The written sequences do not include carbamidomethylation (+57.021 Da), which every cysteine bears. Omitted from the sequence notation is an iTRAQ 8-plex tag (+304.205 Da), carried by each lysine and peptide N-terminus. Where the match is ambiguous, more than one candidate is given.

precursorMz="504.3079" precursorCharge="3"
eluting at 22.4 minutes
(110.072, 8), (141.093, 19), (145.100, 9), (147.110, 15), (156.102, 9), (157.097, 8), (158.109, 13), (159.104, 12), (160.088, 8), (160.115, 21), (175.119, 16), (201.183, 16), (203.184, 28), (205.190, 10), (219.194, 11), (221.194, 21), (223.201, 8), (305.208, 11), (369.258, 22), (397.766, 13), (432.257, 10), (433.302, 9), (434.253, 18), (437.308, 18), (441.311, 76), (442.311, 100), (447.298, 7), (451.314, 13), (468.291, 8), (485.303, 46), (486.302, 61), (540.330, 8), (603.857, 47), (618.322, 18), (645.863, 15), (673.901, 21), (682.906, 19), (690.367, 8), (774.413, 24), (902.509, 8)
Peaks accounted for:
175.12 y1
432.26 y4
618.32 y6
774.41 y8
369.26 b1²⁺
397.77 b2²⁺
447.30 b3²⁺
540.33 b5²⁺
603.86 b7-NH3²⁺
Possible identities: {"KGVADGSLR": 0.45, "KGVGESLGR": 0.15}
More than one peptide fits the precursor and some of the fragments.

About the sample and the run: Species sampled: Penaeus vannamei. The sample: material: hepatopancreas; treatment: white spot syndrome virus infection; time: 12 h post infection. The digestion used trypsin. The instrument was Q Exactive HF.